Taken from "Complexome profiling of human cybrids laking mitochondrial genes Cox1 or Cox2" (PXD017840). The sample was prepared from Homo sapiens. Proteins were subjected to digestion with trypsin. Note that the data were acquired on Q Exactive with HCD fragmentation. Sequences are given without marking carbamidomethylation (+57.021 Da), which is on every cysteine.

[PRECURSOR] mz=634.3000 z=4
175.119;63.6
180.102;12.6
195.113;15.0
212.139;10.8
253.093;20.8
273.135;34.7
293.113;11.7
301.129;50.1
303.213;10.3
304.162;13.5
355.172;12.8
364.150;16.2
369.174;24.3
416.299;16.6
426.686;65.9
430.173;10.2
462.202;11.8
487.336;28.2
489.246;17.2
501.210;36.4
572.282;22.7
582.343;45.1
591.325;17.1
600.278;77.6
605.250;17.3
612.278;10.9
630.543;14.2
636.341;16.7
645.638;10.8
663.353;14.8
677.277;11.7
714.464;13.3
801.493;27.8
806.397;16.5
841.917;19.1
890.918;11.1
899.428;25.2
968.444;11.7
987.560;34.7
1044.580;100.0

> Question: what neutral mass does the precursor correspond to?
The neutral mass is 2533.171 Da, from (m/z − 1.00728) × 4.

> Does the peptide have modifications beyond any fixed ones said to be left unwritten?
No, none to report.

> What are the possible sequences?
HYEAVHDAGNDSGHGGESNLALKR
Estimated probability: 0.99

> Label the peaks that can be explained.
{"y1": 175.119, "HD internal": 253.093, "a2": 273.135, "YE internal": 293.113, "b2": 301.129, "y2": 303.213, "YEA internal": 364.150, "b6(2+)": 369.174, "y3": 416.299, "b7(2+)": 426.686, "b3": 430.173, "b8(2+)": 462.202, "y4": 487.336, "b4": 501.210, "a5": 572.282, "y11(2+)": 591.325, "b5": 600.278, "b11(2+)": 605.250, "y19(3+)": 645.638, "y13(2+)": 663.353, "b13(2+)": 677.277, "y6": 714.464, "y7": 801.493, "y16(2+)": 806.397, "y17(2+)": 841.917, "y18-17(2+)": 890.918, "y18(2+)": 899.428, "y9": 987.560, "y10": 1044.580}

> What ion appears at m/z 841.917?
The signal at m/z 841.917 is annotated y17(2+): the last 17 residues (AGNDSGHGGESNLALKR), charge 2+.

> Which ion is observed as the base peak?
m/z: 1044.580 | Ion: y10 | Description: the last 10 residues (GGESNLALKR), charge 1+